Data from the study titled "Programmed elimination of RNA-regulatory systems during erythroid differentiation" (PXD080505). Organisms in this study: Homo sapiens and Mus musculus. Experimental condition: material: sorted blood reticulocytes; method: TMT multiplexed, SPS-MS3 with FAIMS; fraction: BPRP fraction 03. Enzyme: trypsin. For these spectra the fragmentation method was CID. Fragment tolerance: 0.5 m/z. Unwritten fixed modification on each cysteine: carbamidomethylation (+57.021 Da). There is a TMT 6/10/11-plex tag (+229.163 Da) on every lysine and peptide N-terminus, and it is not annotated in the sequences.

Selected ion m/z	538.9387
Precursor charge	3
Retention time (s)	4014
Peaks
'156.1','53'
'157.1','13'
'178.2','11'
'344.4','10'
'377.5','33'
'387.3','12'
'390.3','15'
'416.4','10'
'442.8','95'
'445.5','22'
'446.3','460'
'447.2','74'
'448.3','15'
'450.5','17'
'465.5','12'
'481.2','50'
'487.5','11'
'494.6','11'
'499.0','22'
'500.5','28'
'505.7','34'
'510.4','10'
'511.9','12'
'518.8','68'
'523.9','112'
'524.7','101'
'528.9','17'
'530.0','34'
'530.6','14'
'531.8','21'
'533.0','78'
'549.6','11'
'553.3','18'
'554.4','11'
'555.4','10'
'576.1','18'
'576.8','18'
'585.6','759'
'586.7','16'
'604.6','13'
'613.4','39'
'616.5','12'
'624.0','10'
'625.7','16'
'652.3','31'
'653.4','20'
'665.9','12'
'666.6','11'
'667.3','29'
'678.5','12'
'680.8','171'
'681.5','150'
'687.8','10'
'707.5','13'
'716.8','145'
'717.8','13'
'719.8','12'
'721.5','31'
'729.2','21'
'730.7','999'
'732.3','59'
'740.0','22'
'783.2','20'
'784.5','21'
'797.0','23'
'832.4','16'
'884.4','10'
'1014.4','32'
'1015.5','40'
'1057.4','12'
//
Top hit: no peptide assigned